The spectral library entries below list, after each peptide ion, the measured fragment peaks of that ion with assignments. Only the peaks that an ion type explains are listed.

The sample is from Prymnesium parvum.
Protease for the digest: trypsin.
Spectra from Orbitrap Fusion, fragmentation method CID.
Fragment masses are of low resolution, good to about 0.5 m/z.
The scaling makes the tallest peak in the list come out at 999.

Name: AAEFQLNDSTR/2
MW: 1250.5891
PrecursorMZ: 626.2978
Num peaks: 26
272.1 283 b3
276.2 137 y2
363.2 250 y3
391.2 88 a4
419.2 203 b4
478.2 306 y4
490.8 171 y8(2+)
530.2 65 b5-NH3
546.3 79 y9-H2O(2+)
547.2 393 b5
555.3 249 y9(2+)
575.2 41 y5-NH3
590.8 64 y10(2+)
592.3 999 y5
617.3 335 parent-H2O(2+)
643.4 80 b6-NH3
660.4 481 b6
705.4 959 y6
757.3 60 b7-NH3
774.4 106 b7
833.5 659 y7
889.4 130 b8
976.5 46 b9
980.5 662 y8
1077.5 45 b10
1109.5 82 y9
Conf.: 99%